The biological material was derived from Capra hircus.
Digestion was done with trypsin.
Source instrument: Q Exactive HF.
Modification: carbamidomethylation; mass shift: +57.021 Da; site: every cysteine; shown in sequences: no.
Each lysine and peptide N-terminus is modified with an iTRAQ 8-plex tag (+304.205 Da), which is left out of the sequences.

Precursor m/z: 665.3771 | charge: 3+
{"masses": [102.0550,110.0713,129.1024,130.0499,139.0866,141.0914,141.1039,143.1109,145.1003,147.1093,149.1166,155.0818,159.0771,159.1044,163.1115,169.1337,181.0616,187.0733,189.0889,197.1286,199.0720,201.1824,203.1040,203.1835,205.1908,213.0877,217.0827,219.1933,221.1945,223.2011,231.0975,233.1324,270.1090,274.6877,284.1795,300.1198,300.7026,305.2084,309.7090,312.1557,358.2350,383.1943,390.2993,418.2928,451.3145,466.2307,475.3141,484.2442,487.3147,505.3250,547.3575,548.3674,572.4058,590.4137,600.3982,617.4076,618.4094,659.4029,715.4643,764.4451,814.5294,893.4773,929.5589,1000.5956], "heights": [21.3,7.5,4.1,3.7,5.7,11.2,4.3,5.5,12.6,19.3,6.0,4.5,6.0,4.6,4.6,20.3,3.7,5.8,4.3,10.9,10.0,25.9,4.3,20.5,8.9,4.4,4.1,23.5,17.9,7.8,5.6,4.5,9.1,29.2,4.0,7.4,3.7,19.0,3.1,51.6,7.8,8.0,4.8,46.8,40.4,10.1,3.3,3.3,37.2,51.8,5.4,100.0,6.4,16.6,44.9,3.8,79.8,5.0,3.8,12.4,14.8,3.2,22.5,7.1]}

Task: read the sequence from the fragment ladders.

At charge 3+, a precursor m/z of 665.3771 gives a neutral mass of 1993.109 Da.

y series, read from the C-terminus, starting from water plus a proton (19.018):
y1 451.3145: +432.2967 = K(+304.21)
y2 548.3674: +97.0529 = P
y4 764.4451: +216.0777 = possibly D + T, or E + S (order not shown)
y5 893.4773: +129.0322 = E
Delta (MH+ - last y): 1100.64 = a gap (residues unknown)

b ions: N-terminus first, starting mass one proton (1.007):
b1 418.2928: +417.2855 = L/I with the terminal +304.21
b2 505.3250: +87.0322 = S
b3 618.4094: +113.0844 = L/I
b4 715.4643: +97.0549 = P
b5 814.5294: +99.0651 = V
b6 929.5589: +115.0295 = D
b7 1000.5956: +71.0367 = A

Joining the ladders at b 1000.5956 and y 893.4773: 101.05 = T

Together the steps give LSLPVDATE<gap 216.0777>PK, with each open stretch written as its mass. L stands for leucine or isoleucine, which have the same mass.

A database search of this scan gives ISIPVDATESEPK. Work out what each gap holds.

216.0777: SE, 216.075 by calculation
Whole peptide: calculated 1993.119 Da, measured 1993.109.

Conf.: 99%
Matched peaks:
  548.3674 y2
  618.4094 b3
  505.3250 b2
  312.1557 internal-PVD
  418.2928 b1
  600.3982 b3-H2O
  451.3145 y1
  487.3147 b2-H2O
  274.6877 y2++
  929.5589 b6
  102.0550 E immonium
  169.1337 internal-PV-CO
  305.2084 whole tag
  590.4137 a3
  814.5294 b5
  764.4451 y4
  197.1286 internal-PV
  199.0720 internal-ES-H2O
  1000.5956 b7
  231.0975 internal-TE
  659.4029 y3-H2O
  390.2993 a1
  213.0877 internal-TE-H2O
  217.0827 internal-ES
  715.4643 b4
  893.4773 y5